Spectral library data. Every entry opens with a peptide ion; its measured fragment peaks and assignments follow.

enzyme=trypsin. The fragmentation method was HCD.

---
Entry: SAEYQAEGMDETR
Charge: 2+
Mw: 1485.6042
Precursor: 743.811
x: [140.958, 147.307, 149.044, 159.076, 167.055, 175.119, 214.297, 216.557, 217.403, 225.042, 239.095, 247.107, 288.118, 299.060, 301.060, 326.768, 359.027, 361.026, 405.152, 416.214, 520.238, 708.297, 773.094, 837.340, 843.779, 908.377, 1036.433, 1037.422, 1291.198]
intensity: [59, 70, 81, 205, 99, 80, 115, 99, 84, 160, 141, 93, 473, 888, 507, 120, 226, 481, 119, 180, 132, 516, 120, 473, 155, 999, 509, 151, 153]
label: [null, null, null, "b2", null, "y1", null, null, null, null, null, null, "b3", null, null, null, null, null, null, null, "y4", "y6", null, "y7", null, "y8", "y9", null, null]
Posterior probability: 99%

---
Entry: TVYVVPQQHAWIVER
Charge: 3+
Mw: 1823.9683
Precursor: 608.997
x: [173.129, 175.119, 198.123, 201.123, 225.042, 226.118, 235.144, 239.094, 263.139, 318.092, 326.182, 354.175, 362.207, 364.186, 403.229, 463.249, 511.268, 516.315, 562.270, 566.291, 574.802, 575.297, 614.814, 615.312, 623.821, 632.333, 681.867, 682.369, 686.335, 702.392, 748.356, 773.432, 812.934, 813.933, 861.436, 910.488, 1021.518, 1038.549, 1166.606, 1263.658]
intensity: [999, 117, 37, 318, 40, 157, 366, 38, 423, 67, 41, 123, 38, 125, 68, 51, 61, 79, 67, 38, 57, 123, 65, 69, 50, 896, 188, 204, 40, 162, 55, 215, 38, 49, 38, 300, 42, 225, 64, 497]
label: ["a2", "y1", "internal PQ-CO", "b2", null, "internal PQ", "internal VY-CO", null, "internal VY", null, null, "internal PQQ", "internal VYV", "b3", "y3", null, "y8-NH3++", "y4", "internal PQQHA", null, "y9-H2O++", "y9-NH3++", null, null, "y10-NH3++", "y10++", "y11++", "y11++ isotope", null, "y5", "internal PQQHAW", "y6", "y13++", null, null, "y7", "y8-NH3", "y8", "y9", "y10"]
Posterior probability: 99%

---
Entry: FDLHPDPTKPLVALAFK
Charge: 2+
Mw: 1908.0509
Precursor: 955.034
x: [147.112, 183.150, 211.143, 212.102, 216.097, 223.155, 251.149, 287.135, 294.181, 310.214, 311.171, 315.204, 327.203, 365.219, 394.170, 467.238, 478.302, 485.249, 513.246, 549.343, 667.364, 698.917, 716.388, 725.324, 767.444, 808.453, 808.957, 823.984, 848.477, 858.545, 919.533, 1032.600, 1051.524, 1103.649, 1184.740, 1250.703, 1360.708, 1396.822, 1545.849, 1616.877]
intensity: [158, 62, 91, 60, 258, 83, 272, 312, 221, 74, 164, 77, 72, 200, 62, 62, 82, 747, 916, 198, 64, 215, 74, 336, 82, 58, 74, 185, 60, 360, 62, 58, 62, 148, 754, 70, 59, 999, 88, 68]
label: ["y1", "internal PL-CO", "internal PL", null, null, "internal LH-CO", "internal LH", null, "y2", "internal PLV", null, null, "internal PTK", "y3", null, null, "y4", "a4", "b4", "y5", null, "y13++", "b13++", "b6", "y14++", "b15++", "b15++ isotope", "y15++", null, "y8", null, null, "b9", null, "y11", null, "b12", "y13", null, null]
Posterior probability: 99%

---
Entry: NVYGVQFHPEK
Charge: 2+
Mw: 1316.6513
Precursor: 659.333
x: [141.100, 142.736, 147.112, 157.133, 160.108, 169.096, 186.123, 214.119, 219.745, 229.116, 235.118, 244.165, 271.777, 301.186, 360.039, 373.209, 403.721, 448.256, 461.571, 513.377, 526.542, 657.332, 712.388, 732.344, 766.784, 941.482, 1104.537]
intensity: [49, 45, 66, 52, 42, 94, 999, 150, 53, 81, 66, 127, 55, 127, 71, 144, 71, 113, 67, 71, 68, 93, 88, 268, 91, 264, 380]
label: [null, null, "y1", null, null, null, "a2", "b2", null, null, "internal HP", null, null, null, null, "y3", null, null, null, null, null, "y5", null, null, null, "y8", "y9"]
Posterior probability: 99%

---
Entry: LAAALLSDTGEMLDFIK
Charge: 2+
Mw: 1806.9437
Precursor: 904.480
x: [143.081, 147.113, 157.133, 185.129, 211.143, 214.119, 227.175, 256.165, 260.198, 282.181, 298.211, 299.208, 324.229, 327.202, 341.255, 369.249, 395.265, 396.224, 407.264, 412.292, 440.287, 482.334, 508.349, 522.293, 553.373, 635.375, 734.305, 766.420, 849.333, 895.463, 952.480, 996.404, 1010.492, 1053.526, 1109.513, 1168.559, 1237.578, 1255.588, 1368.672, 1481.747]
intensity: [81, 100, 167, 468, 96, 235, 81, 860, 69, 119, 156, 352, 116, 883, 77, 308, 207, 86, 188, 386, 497, 74, 95, 267, 88, 125, 91, 156, 68, 78, 199, 73, 83, 316, 81, 305, 119, 999, 583, 247]
label: ["internal AA", "y1", "a2", "b2", null, "internal AAA", "internal LL", "b3", "y2", null, "internal ALL", "a4", null, "b4", null, "internal AALL", null, null, "y3", "a5", "b5", null, null, "y4", "b6", "y5", null, "y6", null, "y7", "y8", null, null, "y9", null, "y10", "y11-H2O", "y11", "y12", "y13"]
Posterior probability: 99%

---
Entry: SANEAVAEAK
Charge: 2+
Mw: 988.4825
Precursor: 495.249
x: [147.113, 159.077, 171.113, 186.087, 199.072, 200.140, 201.087, 216.098, 218.150, 226.082, 242.150, 244.093, 256.094, 272.125, 273.120, 281.077, 298.103, 300.156, 315.130, 329.182, 341.145, 347.194, 367.125, 371.193, 378.929, 399.190, 402.162, 414.198, 418.230, 428.179, 438.163, 456.176, 472.916, 517.299, 588.335, 699.366, 717.377, 814.401, 831.421, 969.479]
intensity: [183, 537, 155, 48, 51, 45, 155, 160, 659, 172, 48, 437, 60, 58, 157, 49, 141, 159, 288, 220, 58, 210, 61, 114, 55, 106, 72, 136, 821, 47, 46, 48, 57, 663, 999, 52, 416, 227, 683, 44]
label: ["y1", "b2", "internal AV", "internal AN", null, "y2-H2O", "internal EA", "internal NE-CO", "y2", "internal NE-H2O", "internal AVA", "internal NE", "b3-NH3", "internal AEA", "b3", null, null, "internal EAV", "internal ANE", "y3-H2O", null, "y3", null, "internal EAVA", null, null, "b4", "internal NEAV", "y4", null, null, "b5-NH3", null, "y5", "y6", "y7-H2O", "y7", "y8-NH3", "y8", null]
Posterior probability: 99%